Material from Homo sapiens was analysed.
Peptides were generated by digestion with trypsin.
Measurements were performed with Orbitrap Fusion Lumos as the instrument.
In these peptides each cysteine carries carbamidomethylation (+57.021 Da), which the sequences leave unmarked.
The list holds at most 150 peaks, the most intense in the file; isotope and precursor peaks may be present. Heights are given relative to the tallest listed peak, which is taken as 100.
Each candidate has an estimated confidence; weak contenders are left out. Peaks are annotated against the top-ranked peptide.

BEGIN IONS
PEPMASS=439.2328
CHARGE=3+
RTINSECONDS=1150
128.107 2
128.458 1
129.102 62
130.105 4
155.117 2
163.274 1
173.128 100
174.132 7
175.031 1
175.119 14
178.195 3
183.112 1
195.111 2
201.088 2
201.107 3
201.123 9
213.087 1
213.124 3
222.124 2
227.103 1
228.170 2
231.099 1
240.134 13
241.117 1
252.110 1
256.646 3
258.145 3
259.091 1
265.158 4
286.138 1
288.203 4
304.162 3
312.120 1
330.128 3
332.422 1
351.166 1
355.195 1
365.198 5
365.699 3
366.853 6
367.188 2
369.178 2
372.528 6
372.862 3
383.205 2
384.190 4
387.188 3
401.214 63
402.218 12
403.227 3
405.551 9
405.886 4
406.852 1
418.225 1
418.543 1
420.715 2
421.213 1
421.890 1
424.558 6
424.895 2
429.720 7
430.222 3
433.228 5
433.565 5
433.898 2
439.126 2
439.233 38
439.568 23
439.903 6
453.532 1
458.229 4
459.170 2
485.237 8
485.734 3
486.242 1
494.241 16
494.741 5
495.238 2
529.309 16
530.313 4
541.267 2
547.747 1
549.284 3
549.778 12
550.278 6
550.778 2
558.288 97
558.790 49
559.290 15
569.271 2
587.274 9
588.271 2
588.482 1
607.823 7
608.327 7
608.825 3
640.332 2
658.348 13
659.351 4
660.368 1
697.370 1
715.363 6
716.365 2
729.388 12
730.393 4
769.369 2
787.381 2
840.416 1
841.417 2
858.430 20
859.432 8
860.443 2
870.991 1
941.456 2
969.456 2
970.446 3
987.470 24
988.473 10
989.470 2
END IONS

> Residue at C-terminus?
R, that is, arginine.

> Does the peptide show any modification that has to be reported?
Negative.

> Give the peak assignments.
175.119,y1
304.162,y2
401.214,y3
529.309,y4
265.158,y4^2+
729.388,y6
365.198,y6^2+
858.430,y7
429.720,y7^2+
987.470,y8
494.241,y8^2+
558.288,y9^2+
372.528,y9^3+
607.823,y10^2+
405.551,y10^3+
201.123,b2
787.381,b7
383.205,y3-18
384.190,y3-17
256.646,y4-17^2+
840.416,y7-18
420.715,y7-18^2+
969.456,y8-18
970.446,y8-17
485.237,y8-18^2+
549.284,y9-18^2+
549.778,y9-17^2+
183.112,b2-18
640.332,b6-18
769.369,b7-18
173.128,a2
433.228,precursor-18^3+
439.233,precursor^3+
658.348,precursor^2+
201.088,internal-EA
227.103,internal-PE
228.170,internal-VK
231.099,internal-EE-28
240.134,internal-KE-18
258.145,internal-KE
259.091,internal-EE
312.120,internal-EEA-18
330.128,internal-EEA
355.195,internal-EKP
369.178,internal-KEE-18
387.188,internal-KEE
459.170,internal-EEAE
174.132,a2 13C
365.699,y6^2+ 13C
372.862,y9^3+ 13C
402.218,y3 13C
405.886,y10^3+ 13C
421.213,y7-18^2+ 13C
430.222,y7^2+ 13C
433.565,precursor-18^3+ 13C
433.898,precursor-18^3+ 13C2
439.568,precursor^3+ 13C
439.903,precursor^3+ 13C2
485.734,y8-18^2+ 13C
494.741,y8^2+ 13C
530.313,y4 13C
550.278,y9-17^2+ 13C
550.778,y9-17^2+ 13C2
558.790,y9^2+ 13C
559.290,y9^2+ 13C2
608.327,y10^2+ 13C
608.825,y10^2+ 13C2
730.393,y6 13C
859.432,y7 13C
988.473,y8 13C
989.470,y8 13C2

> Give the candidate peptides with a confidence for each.
TVKEEAEKPER
Confidence: 0.99